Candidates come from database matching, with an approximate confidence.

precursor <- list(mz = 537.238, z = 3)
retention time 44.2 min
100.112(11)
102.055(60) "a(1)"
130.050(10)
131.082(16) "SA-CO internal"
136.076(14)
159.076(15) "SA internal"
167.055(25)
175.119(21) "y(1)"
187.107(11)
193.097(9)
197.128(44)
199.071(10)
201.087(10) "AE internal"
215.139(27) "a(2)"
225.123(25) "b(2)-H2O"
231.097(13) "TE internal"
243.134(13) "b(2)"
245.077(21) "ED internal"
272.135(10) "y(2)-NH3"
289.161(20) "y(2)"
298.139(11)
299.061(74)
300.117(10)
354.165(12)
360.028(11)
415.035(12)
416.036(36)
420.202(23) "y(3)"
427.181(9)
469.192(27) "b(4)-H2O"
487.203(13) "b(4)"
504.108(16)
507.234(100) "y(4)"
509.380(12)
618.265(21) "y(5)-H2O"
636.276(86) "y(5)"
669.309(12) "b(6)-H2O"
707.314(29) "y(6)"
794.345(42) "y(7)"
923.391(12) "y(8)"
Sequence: ELEDVTESAESMNR 99%
Modifications: none | Chemical formula: C63H104N18O29S | Bond coverage: 10 of 13 | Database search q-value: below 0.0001 | Species: Mus musculus | Measured neutral mass: 1608.692 Da | Order not fixed by the main ion series: E1-L2, E3-D4, V5-T6

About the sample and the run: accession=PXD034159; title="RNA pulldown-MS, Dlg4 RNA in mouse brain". The sample comes from Mus musculus. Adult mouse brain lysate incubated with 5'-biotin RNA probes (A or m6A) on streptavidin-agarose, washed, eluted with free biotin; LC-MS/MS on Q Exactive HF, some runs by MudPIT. Recorded for this sample: material: brain lysate; extract: RNA pulldown eluate (biotin elution). Digested with trypsin. Measurements were performed with Q Exactive HF as the instrument.